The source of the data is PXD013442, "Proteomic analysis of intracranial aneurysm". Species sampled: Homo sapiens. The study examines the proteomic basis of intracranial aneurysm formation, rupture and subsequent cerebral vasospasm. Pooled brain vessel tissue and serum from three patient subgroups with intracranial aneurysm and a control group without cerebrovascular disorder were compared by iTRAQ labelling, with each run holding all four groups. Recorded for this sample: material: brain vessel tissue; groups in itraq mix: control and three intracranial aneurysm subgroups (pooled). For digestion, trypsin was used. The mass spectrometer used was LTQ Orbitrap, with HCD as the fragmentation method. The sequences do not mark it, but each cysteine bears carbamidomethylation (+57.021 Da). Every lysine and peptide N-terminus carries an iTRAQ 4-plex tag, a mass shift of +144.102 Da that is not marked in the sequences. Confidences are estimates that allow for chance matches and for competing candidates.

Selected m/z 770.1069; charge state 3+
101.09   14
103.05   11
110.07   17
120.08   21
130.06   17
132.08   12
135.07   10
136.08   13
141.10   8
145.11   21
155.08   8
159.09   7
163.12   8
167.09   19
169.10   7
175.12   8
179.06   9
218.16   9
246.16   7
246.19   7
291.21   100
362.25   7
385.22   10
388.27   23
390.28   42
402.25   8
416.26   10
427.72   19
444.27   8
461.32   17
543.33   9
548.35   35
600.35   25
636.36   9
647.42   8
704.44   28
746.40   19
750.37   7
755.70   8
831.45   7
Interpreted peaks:
291.21 → y1
390.28 → y2
461.32 → y3
548.35 → y4
647.42 → y5
704.44 → y6
246.16 → b1
444.27 → b7++
636.36 → b11++
746.40 → b13++
831.45 → b15++
543.33 → b4-H2O
600.35 → b5-H2O
218.16 → a1
155.08 → internal PG
136.08 → immonium Y
145.11 → whole tag
First choice: TTLTGLRPGTEYGIGVSAVK
Posterior probability: 99%
Modifications: only the fixed ones
Molecular formula: C97[13C]6H174N26[15N]2O31
Mass error: -2.3 ppm
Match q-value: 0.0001
Residues whose order the peaks leave open: T2-R7, P8-E11, Y12-G13